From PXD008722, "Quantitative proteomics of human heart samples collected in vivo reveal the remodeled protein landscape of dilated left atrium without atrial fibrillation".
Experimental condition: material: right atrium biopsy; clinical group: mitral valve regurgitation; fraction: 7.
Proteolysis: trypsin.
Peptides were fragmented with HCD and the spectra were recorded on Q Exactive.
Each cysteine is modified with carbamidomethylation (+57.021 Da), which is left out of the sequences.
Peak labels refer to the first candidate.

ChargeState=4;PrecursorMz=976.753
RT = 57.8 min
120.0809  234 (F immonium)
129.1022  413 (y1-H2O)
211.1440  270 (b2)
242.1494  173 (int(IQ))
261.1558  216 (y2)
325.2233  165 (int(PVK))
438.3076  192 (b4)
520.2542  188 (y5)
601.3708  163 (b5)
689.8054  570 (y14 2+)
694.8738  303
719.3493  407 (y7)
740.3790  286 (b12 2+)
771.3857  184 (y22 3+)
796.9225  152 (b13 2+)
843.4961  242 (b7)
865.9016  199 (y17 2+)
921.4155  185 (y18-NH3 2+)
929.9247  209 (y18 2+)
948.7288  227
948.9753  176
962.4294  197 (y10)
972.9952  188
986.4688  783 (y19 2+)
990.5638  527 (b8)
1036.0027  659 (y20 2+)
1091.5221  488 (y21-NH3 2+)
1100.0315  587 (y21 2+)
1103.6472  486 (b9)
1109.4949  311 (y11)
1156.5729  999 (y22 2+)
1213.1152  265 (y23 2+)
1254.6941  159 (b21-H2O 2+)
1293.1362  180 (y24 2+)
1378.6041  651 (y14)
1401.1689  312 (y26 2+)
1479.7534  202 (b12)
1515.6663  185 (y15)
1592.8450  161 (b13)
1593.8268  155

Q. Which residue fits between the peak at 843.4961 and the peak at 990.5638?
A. It works out to 147.0677, which fits phenylalanine (F) (residue mass 147.0684).

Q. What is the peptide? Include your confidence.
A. IPVKYLEFISECIIQVLQSKHPGDFGADAQGAMNK, very high

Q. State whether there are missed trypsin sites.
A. 2 (after K4 and K20).